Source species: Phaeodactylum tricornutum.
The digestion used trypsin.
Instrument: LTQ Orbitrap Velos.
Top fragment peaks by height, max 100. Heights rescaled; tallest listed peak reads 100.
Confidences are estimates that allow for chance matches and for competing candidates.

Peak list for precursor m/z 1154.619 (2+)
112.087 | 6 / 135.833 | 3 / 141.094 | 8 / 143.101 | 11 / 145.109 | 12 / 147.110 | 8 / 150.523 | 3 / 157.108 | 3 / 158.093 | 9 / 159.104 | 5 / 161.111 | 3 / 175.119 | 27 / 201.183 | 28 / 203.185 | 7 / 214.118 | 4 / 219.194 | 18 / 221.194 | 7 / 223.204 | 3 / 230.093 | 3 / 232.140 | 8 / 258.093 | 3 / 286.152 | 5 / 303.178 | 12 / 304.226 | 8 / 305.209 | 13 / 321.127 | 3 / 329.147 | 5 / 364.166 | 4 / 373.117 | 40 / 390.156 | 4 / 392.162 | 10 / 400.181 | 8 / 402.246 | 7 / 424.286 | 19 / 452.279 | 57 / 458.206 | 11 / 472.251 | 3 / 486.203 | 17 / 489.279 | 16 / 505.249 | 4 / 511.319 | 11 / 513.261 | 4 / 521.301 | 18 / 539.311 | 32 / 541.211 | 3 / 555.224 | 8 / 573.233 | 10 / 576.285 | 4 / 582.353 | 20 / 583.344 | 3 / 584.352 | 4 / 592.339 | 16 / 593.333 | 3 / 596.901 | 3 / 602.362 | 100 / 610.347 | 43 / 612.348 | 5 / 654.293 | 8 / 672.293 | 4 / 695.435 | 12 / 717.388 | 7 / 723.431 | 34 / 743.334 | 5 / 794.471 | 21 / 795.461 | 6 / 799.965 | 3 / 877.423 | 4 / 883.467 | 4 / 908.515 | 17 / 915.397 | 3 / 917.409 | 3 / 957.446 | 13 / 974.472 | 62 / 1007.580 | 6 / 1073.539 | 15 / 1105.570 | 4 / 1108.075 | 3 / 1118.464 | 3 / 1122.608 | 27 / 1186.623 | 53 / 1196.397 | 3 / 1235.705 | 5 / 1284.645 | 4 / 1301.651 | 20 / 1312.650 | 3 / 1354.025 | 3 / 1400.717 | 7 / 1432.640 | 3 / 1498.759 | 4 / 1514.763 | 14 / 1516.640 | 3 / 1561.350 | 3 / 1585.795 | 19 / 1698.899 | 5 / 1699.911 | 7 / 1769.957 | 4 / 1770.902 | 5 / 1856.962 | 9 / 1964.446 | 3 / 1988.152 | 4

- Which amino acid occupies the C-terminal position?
  Arginine [R].

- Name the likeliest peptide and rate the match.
  [+304.2054]-FSALANVDIVPC[+57.0215]DISVAGR
Match confidence: secure, 99%

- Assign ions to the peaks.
  175.12  y1
232.14  y2
303.18  y3
402.25  y4
489.28  y5
602.36  y6
717.39  y7
877.42  y8
974.47  y9
1073.54  y10
1186.62  y11
1301.65  y12
1400.72  y13
1514.76  y14
1585.80  y15
1698.90  y16
1856.96  y18
452.28  b1
539.31  b2
610.35  b3
723.43  b4
794.47  b5
908.52  b6
1007.58  b7
1122.61  b8
1235.71  b9
157.11  y1-18
158.09  y1-17
286.15  y3-17
472.25  y5-17
584.35  y6-18
957.45  y9-17
521.30  b2-18
592.34  b3-18
424.29  a1
511.32  a2
582.35  a3
695.44  a4
214.12  int. NV
258.09  int. PC[+57.0215]
329.15  int. NVD
373.12  int. PC[+57.0215]D
400.18  int. ANVD
486.20  int. PC[+57.0215]DI
573.23  int. PC[+57.0215]DIS
112.09  Imm-R-17
1699.91  y16 M+1

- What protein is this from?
  Isocitrate dehydrogenase (NADP(+)) (PHATRDRAFT_45017, B7FVA8), residues 99 to 117.

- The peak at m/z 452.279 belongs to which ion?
  That's b1 at m/z 452.279, in other words the first residue (F), charge 1+.

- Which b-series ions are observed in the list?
  b1, b2, b3, b4, b5, b6, b7, b8 and b9.

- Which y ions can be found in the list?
  y1, y2, y3, y4, y5, y6, y7, y8, y9, y10, y11, y12, y13, y14, y15, y16 and y18.